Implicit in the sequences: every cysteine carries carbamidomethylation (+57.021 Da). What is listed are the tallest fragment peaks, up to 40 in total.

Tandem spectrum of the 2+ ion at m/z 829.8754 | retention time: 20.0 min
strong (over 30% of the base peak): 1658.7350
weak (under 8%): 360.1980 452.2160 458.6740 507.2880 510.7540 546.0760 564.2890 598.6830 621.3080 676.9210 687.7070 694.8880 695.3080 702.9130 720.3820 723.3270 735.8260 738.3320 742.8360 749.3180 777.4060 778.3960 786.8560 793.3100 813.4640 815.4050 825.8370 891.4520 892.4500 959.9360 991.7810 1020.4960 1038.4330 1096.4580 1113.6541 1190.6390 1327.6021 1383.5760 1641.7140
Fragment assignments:
m/z 360.1980: y4
m/z 564.2890: y6
m/z 621.3080: y7
m/z 720.3820: y8
m/z 777.4060: y9
m/z 891.4520: y11
m/z 735.8260: y16^2+
m/z 1038.4330: b11
m/z 1658.7350: precursor
Peptide: STSGFCQGGGVGGFGGGR(me)
Reliability: less likely, 35%
Could also be: another sequence or form, more likely than not, 65%
Observed mass: 1657.736 Da

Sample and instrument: The proteins underwent trypsin digestion. Note that the instrument was timsTOF Pro.